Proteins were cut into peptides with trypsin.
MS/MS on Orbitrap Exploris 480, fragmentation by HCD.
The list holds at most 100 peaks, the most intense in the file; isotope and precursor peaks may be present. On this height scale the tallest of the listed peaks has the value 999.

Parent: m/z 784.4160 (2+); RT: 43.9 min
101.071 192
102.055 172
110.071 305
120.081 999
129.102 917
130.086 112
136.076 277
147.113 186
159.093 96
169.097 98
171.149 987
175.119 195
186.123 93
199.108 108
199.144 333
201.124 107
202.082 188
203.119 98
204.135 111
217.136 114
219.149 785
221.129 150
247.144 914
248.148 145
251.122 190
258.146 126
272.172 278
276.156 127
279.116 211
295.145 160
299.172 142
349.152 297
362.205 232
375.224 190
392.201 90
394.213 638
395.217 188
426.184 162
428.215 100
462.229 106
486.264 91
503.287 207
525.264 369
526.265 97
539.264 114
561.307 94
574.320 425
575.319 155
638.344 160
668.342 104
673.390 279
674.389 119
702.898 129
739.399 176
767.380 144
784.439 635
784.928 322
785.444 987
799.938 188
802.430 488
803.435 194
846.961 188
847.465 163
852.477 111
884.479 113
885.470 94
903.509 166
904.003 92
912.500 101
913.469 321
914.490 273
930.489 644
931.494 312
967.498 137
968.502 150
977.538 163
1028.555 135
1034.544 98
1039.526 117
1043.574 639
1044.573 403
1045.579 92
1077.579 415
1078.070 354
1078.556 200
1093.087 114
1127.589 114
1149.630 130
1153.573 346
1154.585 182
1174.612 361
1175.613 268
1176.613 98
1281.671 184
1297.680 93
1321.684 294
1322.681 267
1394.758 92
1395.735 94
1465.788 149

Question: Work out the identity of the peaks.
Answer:
* 147.113 = y1 +K
* 276.156 = y2 +E
* 375.224 = y3 +V
* 503.287 = y4 +Q
* 574.320 = y5 +A
* 673.390 = y6 +V
* 802.430 = y7 +E
* 930.489 = y8 +Q
* 1043.574 = y9 +L
* 1174.612 = y10 +M
* 1321.684 = y11 +F
* 247.144 = b2 +VF
* 394.213 = b3 +F
* 638.344 = b5 +ML
* 129.102 = y1-H2O
* 130.086 = y1-NH3
* 258.146 = y2-H2O
* 913.469 = y8-NH3
* 219.149 = a2
* 299.172 = VAQ internal
* 392.201 = FML internal
* 426.184 = FFM internal
* 428.215 = QEVA internal
* 101.071 = Imm-Q
* 102.055 = Imm-E
* 120.081 = Imm-F
* 248.148 = b2 iso1
* 395.217 = b3 iso1
* 575.319 = y5 iso1
* 674.389 = y6 iso1
* 803.435 = y7 iso1
* 931.494 = y8 iso1
* 1044.573 = y9 iso1
* 1045.579 = y9 iso2
* 1175.613 = y10 iso1
* 1176.613 = y10 iso2
* 1322.681 = y11 iso1

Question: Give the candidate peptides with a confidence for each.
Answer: VFFMLQEVAQVEK
Match confidence: secure, 99%

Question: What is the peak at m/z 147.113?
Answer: The signal at m/z 147.113 is annotated y1: the last residue (K), charge 1+.

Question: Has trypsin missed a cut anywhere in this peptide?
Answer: Zero missed sites.

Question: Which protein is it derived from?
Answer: Trigger factor (tig, B2UQZ3), residues 361 to 373.

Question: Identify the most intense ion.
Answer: m/z 120.081 corresponds to Imm-F, i.e. the immonium ion of phenylalanine.